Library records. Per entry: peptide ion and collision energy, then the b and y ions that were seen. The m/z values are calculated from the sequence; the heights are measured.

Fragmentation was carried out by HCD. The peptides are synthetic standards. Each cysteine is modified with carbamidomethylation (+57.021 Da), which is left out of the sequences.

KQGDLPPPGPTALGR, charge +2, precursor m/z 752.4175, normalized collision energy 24
175.119 ... 4 (y1)
232.140 ... 3 (y2)
257.161 ... 4 (b2)
429.209 ... 19 (b4)
481.775 ... 14 (y10(2+))
538.317 ... 3 (y11(2+))
542.293 ... 54 (b5)
639.346 ... 5 (b6)
688.370 ... 10 (y14(2+))
768.436 ... 5 (y8)
865.489 ... 22 (y9)
962.542 ... 100 (y10)
1075.626 ... 17 (y11)
1247.674 ... 11 (y13)
1375.733 ... 5 (y14)

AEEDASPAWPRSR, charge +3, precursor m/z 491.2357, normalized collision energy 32
175.119 ... 5 (y1)
201.087 ... 31 (b2)
258.156 ... 1 (y4(2+))
262.151 ... 1 (y2)
330.130 ... 2 (b3)
351.196 ... 3 (y5(2+))
386.714 ... 3 (y6(2+))
435.241 ... 52 (y7(2+))
445.157 ... 1 (b4)
478.757 ... 33 (y8(2+))
514.275 ... 74 (y9(2+))
571.789 ... 54 (y10(2+))
636.310 ... 100 (y11(2+))
700.831 ... 7 (y12(2+))
772.421 ... 2 (y6)
869.474 ... 5 (y7)

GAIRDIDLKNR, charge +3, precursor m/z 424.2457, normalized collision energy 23
129.066 ... 1 (b2)
175.119 ... 1 (y1)
209.132 ... 2 (y3(2+))
242.150 ... 1 (b3)
265.674 ... 100 (y4(2+))
289.162 ... 8 (y2)
313.685 ... 1 (b6(2+))
323.188 ... 3 (y5(2+))
371.198 ... 2 (b7(2+))
379.730 ... 23 (y6(2+))
398.251 ... 1 (b4)
417.257 ... 12 (y3)
427.740 ... 1 (b8(2+))
437.243 ... 1 (y7(2+))
513.278 ... 14 (b5)
515.294 ... 2 (y8(2+))
530.341 ... 3 (y4)
548.809 ... 1 (b10(2+))
571.836 ... 5 (y9(2+))
626.362 ... 1 (b6)
645.368 ... 2 (y5)
741.389 ... 40 (b7)
854.473 ... 2 (b8)

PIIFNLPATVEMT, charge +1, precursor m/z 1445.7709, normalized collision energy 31
211.144 ... 49 (b2)
324.228 ... 57 (b3)
471.297 ... 20 (b4)
585.340 ... 82 (b5)
698.424 ... 100 (b6)
748.355 ... 63 (y7)
795.476 ... 8 (b7)
861.439 ... 12 (y8)
866.513 ... 6 (b8)
967.561 ... 8 (b9)
1195.672 ... 6 (b11)